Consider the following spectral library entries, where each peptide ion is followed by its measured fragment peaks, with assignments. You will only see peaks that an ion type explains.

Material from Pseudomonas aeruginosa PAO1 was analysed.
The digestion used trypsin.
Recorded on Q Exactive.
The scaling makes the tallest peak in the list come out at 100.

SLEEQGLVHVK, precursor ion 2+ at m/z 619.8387
86.097 32 = imm(L/I)
110.071 24 = imm(H)
129.102 28 = y1-H2O
130.086 8 = y1-NH3
147.112 32 = y1
173.128 100 = a2
201.123 41 = b2
246.181 15 = y2
330.165 14 = b3
383.240 17 = y3
482.308 12 = y4
652.413 25 = y6
763.442 13 = y7-NH3
780.473 6 = y7
909.518 13 = y8
ID confidence: very high, 99%

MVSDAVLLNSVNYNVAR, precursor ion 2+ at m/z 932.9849
175.119 12 = y1
203.121 9 = a2
231.116 13 = b2
373.172 13 = internal VSDA
504.214 32 = b5
716.369 12 = b7
736.372 13 = y6
922.471 44 = y8
1036.513 100 = y9
1149.600 85 = y10
1262.678 97 = y11
1361.754 37 = y12
1389.685 12 = b13-NH3
1634.850 14 = y15
ID confidence: very high, 99%

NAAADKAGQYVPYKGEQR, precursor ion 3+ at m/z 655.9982
303.177 9 = y2
328.161 3 = b4
439.229 29 = y7++
488.764 3 = y8++
489.240 11 = y4
495.734 3 = b10++
571.288 4 = b6
594.305 7 = y16+++
617.336 9 = y5
617.983 4 = y17+++
642.322 5 = b7
650.320 5 = prec-NH3+++
662.834 4 = y11++
698.353 6 = y12++
699.339 2 = b8
762.397 9 = y13++
780.398 9 = y6
819.915 7 = y14++
827.399 14 = b9
855.433 15 = y15++
860.427 5 = y7-NH3
877.452 100 = y7
890.951 14 = y16++
926.473 2 = y17++
976.518 5 = y8
990.462 12 = b10
1089.530 5 = b11
1139.587 5 = y9
1324.663 4 = y11
ID confidence: very high, 99%

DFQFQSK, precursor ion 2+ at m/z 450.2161
84.045 8 = imm(Q-NH3)
84.081 7 = imm(K-NH3)
88.040 11 = a1
101.071 23 = imm(Q)
120.081 31 = imm(F)
129.102 11 = y1-H2O
130.086 7 = y1-NH3
147.113 10 = y1
216.099 2 = internal QS
216.134 3 = y2-H2O
234.145 19 = y2
235.107 100 = a2
245.092 4 = b2-H2O
248.140 2 = internal FQ-CO
263.102 10 = b2
276.134 11 = internal FQ
310.163 7 = y5-H2O++
344.192 6 = y3-H2O
345.176 8 = y3-NH3
362.203 7 = y3
363.165 2 = a3
391.161 3 = b3
404.193 2 = internal QFQ
509.272 20 = y4
620.303 17 = y5-NH3
637.330 13 = y5
ID confidence: very high, 99%

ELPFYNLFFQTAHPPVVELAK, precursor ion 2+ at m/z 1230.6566
215.139 5 = a2
217.133 12 = internal PF-CO
218.149 5 = y2
243.134 6 = b2
245.128 14 = internal PF
322.176 6 = b3-H2O
331.233 7 = y3
340.186 5 = b3
408.190 8 = internal PFY
460.276 8 = y4
469.242 4 = b4-H2O
487.253 4 = b4
559.348 6 = y5
650.320 5 = b5
746.346 4 = b6-H2O
755.472 7 = y7
764.365 8 = b6
782.388 5 = internal PFYNLF
852.518 100 = y8
859.434 9 = b7-H2O
860.423 6 = b7-NH3
877.444 6 = b7
987.526 5 = y17++
989.577 17 = y9
1007.492 3 = b8-NH3
1024.504 5 = b8
1060.613 9 = y10
1101.076 5 = y19-NH3++
1101.574 7 = y19-NH3++ isotope
1109.585 20 = y19++
1110.088 42 = y19++ isotope
1161.663 16 = y11
1221.642 5 = prec-H2O++
1222.147 12 = prec-NH3++
1272.704 9 = y12-NH3
1289.720 13 = y12
1436.787 28 = y13
1583.863 31 = y14
1608.794 9 = b13
1696.953 10 = y15
1810.980 16 = y16
1974.043 4 = y17
ID confidence: very high, 99%

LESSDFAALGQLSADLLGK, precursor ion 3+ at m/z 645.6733
147.112 8 = y1
204.134 28 = y2
215.138 35 = a2
243.133 33 = b2
274.102 8 = internal SAD
299.171 17 = internal LGQ
317.219 9 = y3
387.185 14 = internal LSAD
430.301 9 = y4
616.364 17 = y6
703.395 100 = y7
803.355 9 = b8-H2O
816.477 49 = y8
821.365 33 = b8
911.465 7 = y18++
944.540 8 = y9
984.534 7 = y10-NH3
1001.565 43 = y10
ID confidence: very high, 99%